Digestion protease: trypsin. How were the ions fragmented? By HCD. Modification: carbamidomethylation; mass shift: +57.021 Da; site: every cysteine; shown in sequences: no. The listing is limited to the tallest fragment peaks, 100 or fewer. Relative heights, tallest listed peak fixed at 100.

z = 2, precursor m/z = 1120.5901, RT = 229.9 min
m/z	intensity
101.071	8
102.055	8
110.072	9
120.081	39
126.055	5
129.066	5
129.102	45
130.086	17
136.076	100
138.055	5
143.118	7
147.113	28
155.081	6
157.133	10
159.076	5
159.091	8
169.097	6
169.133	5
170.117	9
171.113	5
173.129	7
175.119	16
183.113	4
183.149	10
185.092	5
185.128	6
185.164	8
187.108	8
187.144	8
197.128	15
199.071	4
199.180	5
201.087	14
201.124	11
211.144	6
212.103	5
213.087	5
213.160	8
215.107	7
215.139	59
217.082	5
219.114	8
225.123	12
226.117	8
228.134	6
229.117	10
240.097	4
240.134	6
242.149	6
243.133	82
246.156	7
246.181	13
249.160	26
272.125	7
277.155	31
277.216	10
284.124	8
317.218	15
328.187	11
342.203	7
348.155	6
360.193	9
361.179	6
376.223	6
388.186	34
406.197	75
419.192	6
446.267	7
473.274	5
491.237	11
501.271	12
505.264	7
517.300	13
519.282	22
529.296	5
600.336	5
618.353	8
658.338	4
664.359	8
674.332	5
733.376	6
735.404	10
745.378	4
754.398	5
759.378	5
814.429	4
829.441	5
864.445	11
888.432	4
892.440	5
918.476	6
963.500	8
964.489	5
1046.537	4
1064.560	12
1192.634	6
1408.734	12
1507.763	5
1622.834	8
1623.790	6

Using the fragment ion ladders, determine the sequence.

With a charge of 2+, the precursor at m/z 1120.5901 amounts to 2239.166 Da as a neutral molecule.

y series, read from the C-terminus, starting from water plus a proton (19.018):
y1 147.113: +128.095 = K
y2 246.181: +99.068 = V
y3 317.218: +71.037 = A
y4 446.267: +129.049 = E
y5 517.300: +71.033 = A
y6 664.359: +147.059 = F
y7 735.404: +71.045 = A
y8 864.445: +129.041 = E
y9 963.500: +99.055 = V
y10 1064.560: +101.060 = T
y? 1408.734: +344.174 = residues left unassigned
y? 1622.834: +214.100 = possibly D + V (order not shown)
Last y ion to MH+: 617.34 = residues left unassigned

Take a proton (1.007) as the start and read the b series from the N-terminus:
b2 243.133: +242.126 = possibly E + L/I, or K + N (order not shown)
b3 406.197: +163.064 = Y
b4 519.282: +113.085 = L/I
b5 618.353: +99.071 = V
b6 733.376: +115.023 = D

Across the two ladders, b 733.376 to the complement of y 1408.734: 99.07 = V

That gives (242.126 Da)YLVDV(344.174 Da)TVEAFAEAVK; these steps do not settle the rest. Any L could be I.

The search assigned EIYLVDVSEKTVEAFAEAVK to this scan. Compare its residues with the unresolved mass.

242.126 = EI (calculated 242.127)
344.174 = SEK (calculated 344.170)
Peptide mass: 2239.162 Da (calculated).

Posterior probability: 0.99
Annotation: 102.055 = a1, 120.081 = immonium F, 129.102 = y1-18, 130.086 = y1-17, 136.076 = immonium Y, 143.118 = int(AV-28), 147.113 = y1, 169.097 = int(VS-18), 171.113 = int(AV), 173.129 = int(TV-28), 183.113 = int(TV-18), 185.164 = int(LV-28), 187.108 = int(VS), 199.071 = int(SE-18), 201.087 = int(EA), 201.124 = int(TV), 213.160 = int(LV), 215.139 = a2, 217.082 = int(SE), 219.114 = int(AF), 225.123 = b2-18, 229.117 = int(VE), 243.133 = b2, 246.181 = y2, 249.160 = int(IY-28), 272.125 = int(AEA), 277.155 = int(IY), 317.218 = y3, 328.187 = int(LVD), 348.155 = int(EAF), 376.223 = int(YLV), 388.186 = b3-18, 406.197 = b3, 419.192 = int(EAFA), 446.267 = y4, 501.271 = b4-18, 517.300 = y5, 519.282 = b4, 600.336 = b5-18, 618.353 = b5, 664.359 = y6, 733.376 = b6, 735.404 = y7, 754.398 = y14^2, 814.429 = b7-18, 864.445 = y8, 963.500 = y9, 1046.537 = y10-18, 1064.560 = y10, 1408.734 = y13, 1622.834 = y15